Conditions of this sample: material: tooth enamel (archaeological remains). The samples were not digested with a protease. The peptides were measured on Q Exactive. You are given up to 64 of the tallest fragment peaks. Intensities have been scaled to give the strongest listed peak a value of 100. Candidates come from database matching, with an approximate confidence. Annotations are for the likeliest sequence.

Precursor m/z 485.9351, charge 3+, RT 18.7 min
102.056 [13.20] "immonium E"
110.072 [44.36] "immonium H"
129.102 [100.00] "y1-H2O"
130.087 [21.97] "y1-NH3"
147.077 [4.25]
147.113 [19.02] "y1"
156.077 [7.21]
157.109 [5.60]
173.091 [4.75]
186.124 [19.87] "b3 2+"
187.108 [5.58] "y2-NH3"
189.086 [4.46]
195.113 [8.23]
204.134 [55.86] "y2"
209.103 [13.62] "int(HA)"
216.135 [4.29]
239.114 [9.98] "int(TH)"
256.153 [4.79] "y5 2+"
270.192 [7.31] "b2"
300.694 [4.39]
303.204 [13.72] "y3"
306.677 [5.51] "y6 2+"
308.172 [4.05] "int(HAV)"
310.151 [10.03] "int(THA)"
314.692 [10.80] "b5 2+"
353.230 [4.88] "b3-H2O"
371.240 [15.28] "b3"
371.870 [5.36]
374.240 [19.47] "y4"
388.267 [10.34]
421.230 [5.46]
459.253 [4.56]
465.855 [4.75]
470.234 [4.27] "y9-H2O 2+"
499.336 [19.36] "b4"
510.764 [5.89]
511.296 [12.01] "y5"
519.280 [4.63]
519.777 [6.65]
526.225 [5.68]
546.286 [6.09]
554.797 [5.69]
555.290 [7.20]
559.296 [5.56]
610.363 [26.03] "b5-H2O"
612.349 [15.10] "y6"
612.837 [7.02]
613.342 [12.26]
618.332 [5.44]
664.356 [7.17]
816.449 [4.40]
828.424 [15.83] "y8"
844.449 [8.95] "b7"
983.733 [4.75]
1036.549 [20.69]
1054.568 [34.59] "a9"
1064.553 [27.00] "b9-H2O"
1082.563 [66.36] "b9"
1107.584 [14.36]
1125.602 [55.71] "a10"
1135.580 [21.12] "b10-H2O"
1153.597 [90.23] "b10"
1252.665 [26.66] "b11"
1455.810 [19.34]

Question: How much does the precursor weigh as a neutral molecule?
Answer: Subtract 1.00728 from the m/z and multiply the result by 3: 1454.783 Da.

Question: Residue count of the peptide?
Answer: 13 residues long.

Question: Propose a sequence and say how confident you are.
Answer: RITKESETHAVGK, 99%